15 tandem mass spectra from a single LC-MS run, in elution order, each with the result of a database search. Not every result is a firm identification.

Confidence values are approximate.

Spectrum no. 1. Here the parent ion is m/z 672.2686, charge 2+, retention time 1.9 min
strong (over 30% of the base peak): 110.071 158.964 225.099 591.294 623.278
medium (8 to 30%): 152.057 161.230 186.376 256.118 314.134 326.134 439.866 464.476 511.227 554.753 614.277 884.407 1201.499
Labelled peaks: none
Ranked matches: no confident match
Observed mass: 1342.523 Da

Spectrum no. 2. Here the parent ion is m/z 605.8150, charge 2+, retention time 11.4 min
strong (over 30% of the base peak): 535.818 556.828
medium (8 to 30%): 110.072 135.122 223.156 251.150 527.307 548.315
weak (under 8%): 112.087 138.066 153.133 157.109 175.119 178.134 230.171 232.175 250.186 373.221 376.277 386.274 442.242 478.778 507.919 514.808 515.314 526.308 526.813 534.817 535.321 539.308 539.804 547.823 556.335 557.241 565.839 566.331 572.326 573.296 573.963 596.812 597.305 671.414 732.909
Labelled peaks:
m/z 175.12: y1
m/z 373.22: y3
m/z 386.27: b1
m/z 515.31: b2
m/z 671.41: b3
m/z 157.11: y1-H2O
m/z 442.24: y4-H3PO4
m/z 556.83: prec-H3PO4++
m/z 596.81: prec-H2O++
m/z 597.31: prec-NH3++
m/z 112.09: imm(R-NH3)
m/z 230.17: cleaved tag
Ranked matches:
1. [+229.1629]-RERS[+79.9663]PTR (about even)
Observed mass: 1209.615 Da

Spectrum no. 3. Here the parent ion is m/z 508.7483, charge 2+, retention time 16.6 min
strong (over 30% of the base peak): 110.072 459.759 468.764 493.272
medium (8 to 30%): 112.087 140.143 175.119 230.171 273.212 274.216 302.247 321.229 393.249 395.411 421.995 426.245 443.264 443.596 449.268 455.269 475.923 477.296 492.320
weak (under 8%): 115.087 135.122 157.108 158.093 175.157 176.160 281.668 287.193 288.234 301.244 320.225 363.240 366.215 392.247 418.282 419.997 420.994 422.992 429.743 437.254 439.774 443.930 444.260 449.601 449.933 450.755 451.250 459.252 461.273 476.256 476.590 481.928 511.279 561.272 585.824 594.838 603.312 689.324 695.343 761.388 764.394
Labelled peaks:
m/z 175.12: y1
m/z 426.25: y4
m/z 287.19: b1
m/z 157.11: y1-H2O
m/z 158.09: y1-NH3
m/z 493.27: b3-H3PO4
m/z 459.76: prec-H3PO4++
m/z 110.07: imm(H)
m/z 112.09: imm(R-NH3)
m/z 230.17: cleaved tag
Ranked matches:
1. [+229.1629]-GHS[+79.9663]PPGR (less likely)
Observed mass: 1015.482 Da

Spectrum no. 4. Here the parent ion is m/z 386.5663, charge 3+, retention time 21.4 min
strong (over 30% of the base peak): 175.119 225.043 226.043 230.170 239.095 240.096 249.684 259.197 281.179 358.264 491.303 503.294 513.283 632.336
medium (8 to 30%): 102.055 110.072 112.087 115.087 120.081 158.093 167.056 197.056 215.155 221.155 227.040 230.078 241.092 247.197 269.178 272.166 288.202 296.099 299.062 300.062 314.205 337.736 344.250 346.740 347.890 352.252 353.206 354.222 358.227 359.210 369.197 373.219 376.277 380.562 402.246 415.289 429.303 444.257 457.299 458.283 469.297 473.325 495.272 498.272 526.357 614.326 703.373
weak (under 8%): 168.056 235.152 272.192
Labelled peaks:
m/z 175.12: y1
m/z 288.20: y2
m/z 402.25: y3
m/z 503.29: y4
m/z 358.23: b1
m/z 158.09: y1-NH3
m/z 380.56: prec-H2O+++
m/z 112.09: imm(R-NH3)
m/z 230.17: cleaved tag
Ranked matches:
1. [+229.1629]-QIPSTNLR (more likely than not)
Observed mass: 1156.677 Da

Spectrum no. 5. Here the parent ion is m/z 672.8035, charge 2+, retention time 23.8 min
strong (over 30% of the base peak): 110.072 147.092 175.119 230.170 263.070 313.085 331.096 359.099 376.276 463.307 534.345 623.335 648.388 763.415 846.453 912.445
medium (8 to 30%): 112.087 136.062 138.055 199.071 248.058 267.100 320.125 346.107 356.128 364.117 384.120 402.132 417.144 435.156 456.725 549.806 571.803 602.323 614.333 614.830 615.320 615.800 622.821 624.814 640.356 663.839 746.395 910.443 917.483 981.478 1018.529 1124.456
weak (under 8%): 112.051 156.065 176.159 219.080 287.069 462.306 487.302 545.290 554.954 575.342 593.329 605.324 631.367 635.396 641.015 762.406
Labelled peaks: none
Ranked matches: no peptide assigned
Observed mass: 1343.592 Da

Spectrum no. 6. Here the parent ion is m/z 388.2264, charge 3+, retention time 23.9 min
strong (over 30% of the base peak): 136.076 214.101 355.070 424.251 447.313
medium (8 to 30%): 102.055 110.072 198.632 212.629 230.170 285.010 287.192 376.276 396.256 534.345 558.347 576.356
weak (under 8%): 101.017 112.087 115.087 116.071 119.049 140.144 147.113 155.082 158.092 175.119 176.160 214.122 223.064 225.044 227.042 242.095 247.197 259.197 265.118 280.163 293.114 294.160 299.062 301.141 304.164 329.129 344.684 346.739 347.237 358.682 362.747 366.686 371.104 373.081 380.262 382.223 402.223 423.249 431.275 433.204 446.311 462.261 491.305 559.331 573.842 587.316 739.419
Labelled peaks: none
Ranked matches: none found
Observed mass: 1161.657 Da

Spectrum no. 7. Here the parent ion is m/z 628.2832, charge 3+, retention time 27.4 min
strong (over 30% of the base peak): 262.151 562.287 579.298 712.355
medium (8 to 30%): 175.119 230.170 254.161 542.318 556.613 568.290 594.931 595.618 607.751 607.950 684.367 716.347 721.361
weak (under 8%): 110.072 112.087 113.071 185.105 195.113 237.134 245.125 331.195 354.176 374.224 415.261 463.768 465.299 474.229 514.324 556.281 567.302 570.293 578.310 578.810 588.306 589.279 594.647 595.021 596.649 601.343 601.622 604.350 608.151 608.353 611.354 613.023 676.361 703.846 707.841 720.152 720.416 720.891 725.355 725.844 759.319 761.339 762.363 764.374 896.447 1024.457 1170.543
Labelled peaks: none
Ranked matches: unidentified
Observed mass: 1881.828 Da

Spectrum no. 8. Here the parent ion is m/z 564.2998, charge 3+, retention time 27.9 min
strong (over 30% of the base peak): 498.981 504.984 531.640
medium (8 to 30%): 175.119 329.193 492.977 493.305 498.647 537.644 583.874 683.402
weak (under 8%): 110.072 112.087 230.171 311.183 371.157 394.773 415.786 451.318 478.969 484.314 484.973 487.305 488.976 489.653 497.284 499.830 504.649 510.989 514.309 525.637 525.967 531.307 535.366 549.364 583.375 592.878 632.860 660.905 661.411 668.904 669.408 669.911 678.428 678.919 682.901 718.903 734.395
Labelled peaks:
m/z 175.12: y1
m/z 329.19: y3
m/z 415.79: b3++
m/z 311.18: y3-H2O
m/z 497.28: y5-H3PO4
m/z 499.83: b5-H3PO4++
m/z 549.36: b6-H3PO4++
m/z 632.86: b7-H3PO4++
m/z 531.64: prec-H3PO4+++
m/z 112.09: imm(R-NH3)
m/z 230.17: cleaved tag
Ranked matches:
1. [+229.1629]-K[+229.1629]SRVS[+79.9663]VS[+79.9663]PGR (more likely than not)
2. [+229.1629]-K[+229.1629]S[+79.9663]RVSVS[+79.9663]PGR (less likely)
Localization is not certain.
Observed mass: 1689.878 Da

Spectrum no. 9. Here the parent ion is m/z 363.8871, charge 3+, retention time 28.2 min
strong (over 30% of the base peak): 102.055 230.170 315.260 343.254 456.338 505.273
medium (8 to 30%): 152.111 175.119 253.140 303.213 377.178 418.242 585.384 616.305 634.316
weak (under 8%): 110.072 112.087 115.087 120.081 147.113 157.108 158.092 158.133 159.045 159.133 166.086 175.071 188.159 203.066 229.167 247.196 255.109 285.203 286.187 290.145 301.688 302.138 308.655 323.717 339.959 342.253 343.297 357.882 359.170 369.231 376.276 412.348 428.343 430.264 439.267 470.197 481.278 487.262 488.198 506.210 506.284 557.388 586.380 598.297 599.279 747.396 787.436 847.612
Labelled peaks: none
Ranked matches: unassigned
Observed mass: 1088.639 Da

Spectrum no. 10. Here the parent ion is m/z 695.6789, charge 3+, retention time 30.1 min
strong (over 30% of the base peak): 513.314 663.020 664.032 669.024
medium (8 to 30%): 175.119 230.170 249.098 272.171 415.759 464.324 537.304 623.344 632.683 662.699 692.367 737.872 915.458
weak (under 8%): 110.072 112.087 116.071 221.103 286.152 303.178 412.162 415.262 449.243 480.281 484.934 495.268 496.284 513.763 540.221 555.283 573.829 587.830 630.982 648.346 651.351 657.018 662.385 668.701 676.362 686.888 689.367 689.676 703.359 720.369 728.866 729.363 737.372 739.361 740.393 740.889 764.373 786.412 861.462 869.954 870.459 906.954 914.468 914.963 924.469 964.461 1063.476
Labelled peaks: none
Ranked matches: none found
Observed mass: 2084.015 Da

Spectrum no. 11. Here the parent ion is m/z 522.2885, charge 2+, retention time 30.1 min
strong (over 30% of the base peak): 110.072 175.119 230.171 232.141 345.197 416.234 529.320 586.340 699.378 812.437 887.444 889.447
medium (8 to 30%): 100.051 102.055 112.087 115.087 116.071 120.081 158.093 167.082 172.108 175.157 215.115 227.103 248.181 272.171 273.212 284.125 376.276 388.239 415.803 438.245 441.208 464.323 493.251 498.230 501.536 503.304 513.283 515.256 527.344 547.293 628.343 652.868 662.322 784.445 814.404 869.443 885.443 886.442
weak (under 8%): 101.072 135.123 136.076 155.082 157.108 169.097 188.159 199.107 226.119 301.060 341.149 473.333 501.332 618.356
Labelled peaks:
m/z 175.12: y1
m/z 232.14: y2
m/z 515.26: y5
m/z 628.34: y6
m/z 699.38: y7
m/z 345.20: b1
m/z 416.23: b2
m/z 529.32: b3
m/z 586.34: b4
m/z 812.44: b6
m/z 157.11: y1-H2O
m/z 158.09: y1-NH3
m/z 215.12: y2-NH3
m/z 441.21: y4-NH3
m/z 498.23: y5-NH3
m/z 388.24: a2
m/z 784.45: a6
m/z 513.28: prec-H2O++
m/z 155.08: internal-GP
m/z 199.11: internal-PE-CO
m/z 227.10: internal-PE
m/z 284.13: internal-GPE
m/z 341.15: internal-GPEG
m/z 102.06: imm(E)
m/z 112.09: imm(R-NH3)
m/z 230.17: cleaved tag
Ranked matches:
1. [+229.1629]-DALGPEGR (more likely than not)
Observed mass: 1042.562 Da

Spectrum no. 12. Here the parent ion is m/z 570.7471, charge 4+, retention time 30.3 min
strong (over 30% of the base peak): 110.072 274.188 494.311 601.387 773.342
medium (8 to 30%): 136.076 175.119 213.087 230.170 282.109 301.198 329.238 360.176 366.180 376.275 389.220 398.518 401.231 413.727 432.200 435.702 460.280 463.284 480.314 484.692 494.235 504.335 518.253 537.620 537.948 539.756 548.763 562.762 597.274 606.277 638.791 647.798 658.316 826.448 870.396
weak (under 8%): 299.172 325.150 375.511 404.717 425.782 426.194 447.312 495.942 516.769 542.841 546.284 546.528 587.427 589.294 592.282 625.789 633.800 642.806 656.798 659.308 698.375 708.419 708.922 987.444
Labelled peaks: none
Ranked matches: no peptide assigned
Observed mass: 2278.959 Da

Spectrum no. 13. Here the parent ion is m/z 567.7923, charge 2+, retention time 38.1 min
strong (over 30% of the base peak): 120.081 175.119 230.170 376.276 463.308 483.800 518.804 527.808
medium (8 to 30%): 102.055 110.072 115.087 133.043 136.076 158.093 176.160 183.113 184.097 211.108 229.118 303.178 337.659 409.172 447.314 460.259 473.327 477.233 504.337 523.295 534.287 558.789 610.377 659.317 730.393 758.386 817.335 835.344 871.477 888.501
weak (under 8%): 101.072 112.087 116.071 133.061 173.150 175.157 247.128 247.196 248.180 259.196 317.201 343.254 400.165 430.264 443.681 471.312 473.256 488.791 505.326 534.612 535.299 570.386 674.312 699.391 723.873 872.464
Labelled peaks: none
Ranked matches: unknown
Observed mass: 1133.570 Da

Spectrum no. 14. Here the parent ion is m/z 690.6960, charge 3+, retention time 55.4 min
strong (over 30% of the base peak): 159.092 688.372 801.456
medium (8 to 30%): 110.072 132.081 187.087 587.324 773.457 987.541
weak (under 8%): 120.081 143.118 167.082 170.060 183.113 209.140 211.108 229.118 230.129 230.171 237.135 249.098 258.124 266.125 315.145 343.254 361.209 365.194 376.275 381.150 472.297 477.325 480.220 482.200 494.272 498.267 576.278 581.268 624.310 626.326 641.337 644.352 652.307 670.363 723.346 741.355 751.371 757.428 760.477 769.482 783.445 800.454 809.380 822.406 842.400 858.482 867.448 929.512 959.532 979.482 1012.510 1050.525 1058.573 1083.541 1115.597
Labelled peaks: none
Ranked matches: no reliable match
Observed mass: 2069.066 Da

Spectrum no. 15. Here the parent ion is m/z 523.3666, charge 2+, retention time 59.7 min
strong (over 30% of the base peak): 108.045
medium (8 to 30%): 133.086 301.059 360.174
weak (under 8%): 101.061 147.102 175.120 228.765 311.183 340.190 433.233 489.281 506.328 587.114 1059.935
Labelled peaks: none
Ranked matches: no reliable match
Observed mass: 1044.719 Da

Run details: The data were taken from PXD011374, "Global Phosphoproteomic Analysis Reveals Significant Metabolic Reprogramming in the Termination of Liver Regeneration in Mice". Derived from Mus musculus. Recorded for this sample: material: liver; extract: phosphopeptides (IMAC enrichment). Enzyme: trypsin. Acquired on Q Exactive Plus with HCD.